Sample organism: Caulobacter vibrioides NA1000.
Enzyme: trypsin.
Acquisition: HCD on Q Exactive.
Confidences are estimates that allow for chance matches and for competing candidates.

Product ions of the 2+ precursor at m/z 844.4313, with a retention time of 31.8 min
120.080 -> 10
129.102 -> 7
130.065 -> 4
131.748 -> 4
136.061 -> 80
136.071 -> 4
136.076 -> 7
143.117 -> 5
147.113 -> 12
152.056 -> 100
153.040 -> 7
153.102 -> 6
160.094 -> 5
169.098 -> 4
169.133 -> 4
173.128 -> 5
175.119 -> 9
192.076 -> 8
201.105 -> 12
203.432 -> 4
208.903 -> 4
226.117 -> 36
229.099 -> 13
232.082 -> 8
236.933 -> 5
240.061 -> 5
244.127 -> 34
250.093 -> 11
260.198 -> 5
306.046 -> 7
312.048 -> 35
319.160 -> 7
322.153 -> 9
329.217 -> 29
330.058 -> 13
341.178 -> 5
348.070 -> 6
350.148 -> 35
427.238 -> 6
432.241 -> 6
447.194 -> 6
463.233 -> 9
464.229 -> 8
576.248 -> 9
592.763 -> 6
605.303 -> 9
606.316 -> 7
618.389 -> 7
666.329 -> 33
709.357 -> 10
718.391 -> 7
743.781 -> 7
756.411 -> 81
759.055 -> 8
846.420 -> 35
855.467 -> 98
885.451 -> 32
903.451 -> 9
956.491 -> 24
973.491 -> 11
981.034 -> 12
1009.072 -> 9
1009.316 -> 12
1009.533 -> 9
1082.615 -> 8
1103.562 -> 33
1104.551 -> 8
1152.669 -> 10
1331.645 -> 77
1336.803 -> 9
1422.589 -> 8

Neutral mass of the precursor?
The calculation (m/z − 1.00728) × 2 returns 1686.848 Da.

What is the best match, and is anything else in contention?
* VSGLPMFAEPGQLWR [high]

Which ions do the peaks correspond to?
mz,ion
120.080,immonium F
169.098,b2-H2O
175.119,y1
226.117,b3-H2O
244.127,b3
576.248,int(PMFAE)
666.329,y11(2+)
756.411,y6
885.451,y7
956.491,y8
1103.562,y9
1331.645,y11
Likely also present: YWLAALIPGQNQAIK, 2+, precursor 843.47. Ions: y1 147.113, y2 260.198, b2 350.148, b3 463.233, b5 605.303, b6 718.391, y8 855.467, y11 1152.669